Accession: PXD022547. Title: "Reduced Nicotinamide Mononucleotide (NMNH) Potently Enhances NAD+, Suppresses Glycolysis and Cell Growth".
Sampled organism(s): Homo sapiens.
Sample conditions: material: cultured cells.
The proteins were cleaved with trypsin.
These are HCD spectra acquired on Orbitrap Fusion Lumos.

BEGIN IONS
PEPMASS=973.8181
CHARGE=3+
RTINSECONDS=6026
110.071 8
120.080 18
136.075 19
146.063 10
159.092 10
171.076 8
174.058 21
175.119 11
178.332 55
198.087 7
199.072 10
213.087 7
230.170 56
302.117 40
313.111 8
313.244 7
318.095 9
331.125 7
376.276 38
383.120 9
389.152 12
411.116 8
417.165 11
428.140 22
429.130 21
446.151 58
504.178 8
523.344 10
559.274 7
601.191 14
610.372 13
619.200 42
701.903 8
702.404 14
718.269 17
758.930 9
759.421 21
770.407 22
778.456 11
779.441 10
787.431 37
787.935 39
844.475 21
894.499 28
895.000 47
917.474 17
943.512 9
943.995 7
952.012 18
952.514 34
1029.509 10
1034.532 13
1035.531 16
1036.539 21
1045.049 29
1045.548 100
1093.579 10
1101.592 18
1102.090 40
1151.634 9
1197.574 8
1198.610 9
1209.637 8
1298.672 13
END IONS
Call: [Acetyl]-MQSDDVIWDTLGNK[TMT6plex]QFC[Carbamidomethyl]SFK[TMT6plex]
Certainty: 99%
Modifications: acetylation on the N-terminus, a TMT 6/10/11-plex tag on K14, carbamidomethylation on C17 and a TMT 6/10/11-plex tag on K20; Calculated mass: 2918.4348 Da; Precursor mass error: -0.8 ppm; Matched intensity: 69%; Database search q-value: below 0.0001; Protein: Protein MAK16 homolog (MAK16, Q9BXY0); Protein positions: 1-20; Species: Homo sapiens; Observed mass: 2918.432 Da; Order not fixed by the main ion series: T10-L11
Fragment assignments: 120.080 (immonium F); 146.063 (a1); 159.092 (immonium W); 174.058 (b1); 230.170 (intact tag); 302.117 (b2); 318.095 (int(SDD)); 331.125 (int(QSD)); 376.276 (y1); 389.152 (b3); 417.165 (int(SDDV)); 446.151 (int(QSDD)); 504.178 (b4); 523.344 (y2); 601.191 (b5-H2O); 610.372 (y3); 619.200 (b5); 701.903 (y7 2+); 718.269 (b6); 758.930 (y8 2+); 770.407 (y4); 787.431 (y9 2+); 787.935 (y9 2+ 13C); 894.499 (y11 2+); 895.000 (y11 2+ 13C); 917.474 (y5); 943.512 (y12-NH3 2+); 952.012 (y12 2+); 952.514 (y12 2+ 13C); 1036.539 (y13-NH3 2+); 1045.049 (y13 2+); 1045.548 (y6); 1101.592 (y14 2+); 1102.090 (y14 2+ 13C)